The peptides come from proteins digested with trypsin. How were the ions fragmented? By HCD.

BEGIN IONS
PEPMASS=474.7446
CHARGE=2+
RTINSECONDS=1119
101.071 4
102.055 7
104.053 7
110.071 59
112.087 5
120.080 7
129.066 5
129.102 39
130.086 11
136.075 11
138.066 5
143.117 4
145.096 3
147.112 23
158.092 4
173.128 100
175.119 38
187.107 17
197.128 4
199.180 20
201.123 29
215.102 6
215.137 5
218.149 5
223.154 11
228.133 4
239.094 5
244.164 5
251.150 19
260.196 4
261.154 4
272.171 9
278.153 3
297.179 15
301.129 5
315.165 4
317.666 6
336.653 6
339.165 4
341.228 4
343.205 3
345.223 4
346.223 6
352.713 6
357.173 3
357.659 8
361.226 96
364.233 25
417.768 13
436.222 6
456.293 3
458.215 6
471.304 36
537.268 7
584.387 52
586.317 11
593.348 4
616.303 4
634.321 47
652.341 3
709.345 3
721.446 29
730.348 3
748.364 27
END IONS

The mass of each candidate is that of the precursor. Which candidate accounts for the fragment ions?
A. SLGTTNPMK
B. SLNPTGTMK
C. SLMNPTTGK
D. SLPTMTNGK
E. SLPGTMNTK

B, that is, SLNPTGTMK. Matched ions (b and y): 4 for A, 9 for B, 3 for C, 3 for D and 3 for E.

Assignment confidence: almost certain, 99%
Peak assignments:
104.053: Imm-M
129.102: y1-H2O
130.086: y1-NH3
147.112: y1
173.128: a2
201.123: b2
278.153: y2
315.165: b3
317.666: y6++
357.173: internal PTGT
436.222: y4
537.268: y5
634.321: y6
730.348: y7-H2O
748.364: y7